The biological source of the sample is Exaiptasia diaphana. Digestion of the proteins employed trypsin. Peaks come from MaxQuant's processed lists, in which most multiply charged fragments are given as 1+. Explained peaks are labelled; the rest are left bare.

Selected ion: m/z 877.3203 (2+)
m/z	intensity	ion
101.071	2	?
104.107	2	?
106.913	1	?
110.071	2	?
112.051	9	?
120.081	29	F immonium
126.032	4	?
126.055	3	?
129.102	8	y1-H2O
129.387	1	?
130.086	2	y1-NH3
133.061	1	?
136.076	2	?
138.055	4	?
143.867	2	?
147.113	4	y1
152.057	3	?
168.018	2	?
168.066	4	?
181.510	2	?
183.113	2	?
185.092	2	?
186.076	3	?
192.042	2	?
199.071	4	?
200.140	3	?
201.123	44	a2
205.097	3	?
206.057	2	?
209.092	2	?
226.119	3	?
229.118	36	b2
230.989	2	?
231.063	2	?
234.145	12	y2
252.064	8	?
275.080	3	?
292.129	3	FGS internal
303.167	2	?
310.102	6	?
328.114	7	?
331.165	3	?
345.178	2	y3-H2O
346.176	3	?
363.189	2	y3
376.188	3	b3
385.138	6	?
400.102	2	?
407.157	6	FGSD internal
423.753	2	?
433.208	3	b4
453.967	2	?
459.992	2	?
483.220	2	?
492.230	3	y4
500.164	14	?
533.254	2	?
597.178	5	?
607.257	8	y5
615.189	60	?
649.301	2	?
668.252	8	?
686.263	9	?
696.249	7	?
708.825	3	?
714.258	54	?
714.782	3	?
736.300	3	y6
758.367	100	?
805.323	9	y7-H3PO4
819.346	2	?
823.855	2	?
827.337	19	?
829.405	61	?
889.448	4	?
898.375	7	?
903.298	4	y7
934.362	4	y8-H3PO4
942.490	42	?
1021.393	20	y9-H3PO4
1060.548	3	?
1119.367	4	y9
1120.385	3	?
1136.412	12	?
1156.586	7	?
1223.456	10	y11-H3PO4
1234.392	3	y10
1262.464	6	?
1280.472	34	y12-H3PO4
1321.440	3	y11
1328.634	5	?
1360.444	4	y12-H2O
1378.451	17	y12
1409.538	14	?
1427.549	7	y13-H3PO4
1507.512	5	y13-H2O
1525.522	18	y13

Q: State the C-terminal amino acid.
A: Lysine, written K.

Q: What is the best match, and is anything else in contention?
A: DLFGSDSES(ph)EDEESK
P(correct): 0.98

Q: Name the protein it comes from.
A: Elongation factor 1-beta (A0A913X6E9), residues 103 to 117.

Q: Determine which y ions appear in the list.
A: y1, y2, y3, y4, y5, y6, y7, y9, y10, y11, y12 and y13.

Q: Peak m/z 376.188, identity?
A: It is b3 at m/z 376.188: the first 3 residues (DLF), charge 1+.

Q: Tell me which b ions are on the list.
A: b2, b3 and b4.